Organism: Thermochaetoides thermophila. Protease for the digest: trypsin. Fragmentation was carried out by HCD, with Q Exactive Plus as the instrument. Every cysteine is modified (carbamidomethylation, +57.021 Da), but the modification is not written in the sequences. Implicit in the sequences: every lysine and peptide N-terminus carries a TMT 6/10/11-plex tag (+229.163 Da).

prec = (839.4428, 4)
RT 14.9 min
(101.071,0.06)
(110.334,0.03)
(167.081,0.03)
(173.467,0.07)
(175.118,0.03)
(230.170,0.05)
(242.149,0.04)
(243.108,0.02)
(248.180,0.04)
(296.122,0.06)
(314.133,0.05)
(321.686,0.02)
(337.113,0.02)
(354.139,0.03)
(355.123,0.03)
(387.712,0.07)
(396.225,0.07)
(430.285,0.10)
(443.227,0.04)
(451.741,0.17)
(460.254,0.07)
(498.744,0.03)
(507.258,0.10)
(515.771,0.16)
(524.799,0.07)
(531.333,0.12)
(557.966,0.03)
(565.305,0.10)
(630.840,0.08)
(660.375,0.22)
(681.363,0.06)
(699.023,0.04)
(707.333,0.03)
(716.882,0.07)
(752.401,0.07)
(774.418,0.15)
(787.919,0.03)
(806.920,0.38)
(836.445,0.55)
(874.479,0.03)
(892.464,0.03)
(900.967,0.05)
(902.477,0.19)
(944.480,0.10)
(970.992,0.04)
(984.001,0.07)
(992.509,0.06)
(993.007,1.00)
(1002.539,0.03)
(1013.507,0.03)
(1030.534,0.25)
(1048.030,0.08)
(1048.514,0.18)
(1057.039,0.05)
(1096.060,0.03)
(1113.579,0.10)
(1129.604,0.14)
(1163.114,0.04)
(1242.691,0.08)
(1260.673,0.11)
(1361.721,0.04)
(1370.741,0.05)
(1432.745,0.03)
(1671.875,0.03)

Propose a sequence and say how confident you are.
TVTENQQVLQPSEPAAATPDKTGEQTR - 99%

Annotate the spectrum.
y17^2 at 993.007 | y14^2 at 836.445 | b7 at 1030.534 | b4 at 660.375 | b6 at 902.477 | y18-17^2 at 1048.514 | b5 at 774.418 | b8 at 1129.604 | b3 at 531.333 | y9 at 1260.673 | y19^2 at 1113.579 | b2 at 430.285 | y16^2 at 944.480 | b9 at 1242.691 | y18-18^2 at 1048.030 | y9^2 at 630.840 | y17-18^2 at 984.001 | y12^2 at 752.401 | y7^2 at 524.799 | y11^2 at 716.882 | int. PSE-18 at 296.122 | y10^2 at 681.363 | Q immonium at 101.071 | y18^2 at 1057.039 | cleaved tag at 230.170 | int. PSE at 314.133 | b10 at 1370.741 | y15^2 at 900.967 | y10 at 1361.721 | y20^2 at 1163.114 | int. LQ at 242.149 | y11 at 1432.745 | y13^2 at 787.919 | y1 at 175.118 | a6 at 874.479 | y14 at 1671.875 | b7-17 at 1013.507 | y14^3 at 557.966 | a7 at 1002.539 | int. NQ at 243.108

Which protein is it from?
Thymidylate synthase (CTHT_0019530, G0S337, Chaetomium thermophilum), residues 2 to 28.

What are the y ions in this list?
y1, y7, y9, y10, y11, y12, y13, y14, y15, y16, y17, y18, y19 and y20.

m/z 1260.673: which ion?
The peak at m/z 1260.673 is assigned to y9, which represents the last 9 residues (PDKTGEQTR), charge 1+.